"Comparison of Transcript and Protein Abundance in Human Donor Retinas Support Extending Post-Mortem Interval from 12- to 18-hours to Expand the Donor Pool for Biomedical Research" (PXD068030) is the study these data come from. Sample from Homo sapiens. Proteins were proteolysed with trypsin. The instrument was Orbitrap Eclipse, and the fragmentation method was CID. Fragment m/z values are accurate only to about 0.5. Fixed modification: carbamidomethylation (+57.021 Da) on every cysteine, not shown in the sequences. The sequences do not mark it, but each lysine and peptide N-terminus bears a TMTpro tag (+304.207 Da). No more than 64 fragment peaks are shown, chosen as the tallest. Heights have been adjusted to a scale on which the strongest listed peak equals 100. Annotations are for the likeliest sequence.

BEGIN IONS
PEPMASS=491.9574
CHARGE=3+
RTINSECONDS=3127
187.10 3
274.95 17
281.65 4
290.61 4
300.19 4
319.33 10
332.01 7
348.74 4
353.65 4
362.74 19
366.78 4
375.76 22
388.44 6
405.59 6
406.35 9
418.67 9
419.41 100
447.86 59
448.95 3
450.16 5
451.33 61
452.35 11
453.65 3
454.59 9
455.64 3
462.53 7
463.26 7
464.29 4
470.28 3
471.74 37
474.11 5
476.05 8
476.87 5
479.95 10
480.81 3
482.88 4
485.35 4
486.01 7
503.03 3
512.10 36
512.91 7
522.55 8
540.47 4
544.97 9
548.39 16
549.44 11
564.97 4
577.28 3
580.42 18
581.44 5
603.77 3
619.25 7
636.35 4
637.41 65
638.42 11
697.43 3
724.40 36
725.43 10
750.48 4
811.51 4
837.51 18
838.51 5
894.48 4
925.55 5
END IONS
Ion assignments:
451.33	y1
580.42	y2
637.41	y3
319.33	y3 2+
750.48	y4
375.76	y4 2+
577.28	b3
724.40	b4
362.74	b4 2+
837.51	b5
419.41	b5 2+
894.48	b6
447.86	b6 2+
512.10	b7 2+
452.35	y1 iso1
581.44	y2 iso1
638.42	y3 iso1
725.43	b4 iso1
838.51	b5 iso1
Shortlist: {"ANSFLGEK": 0.80, "FQSGIGEK": 0.10}
The fragments do not clearly separate these candidates.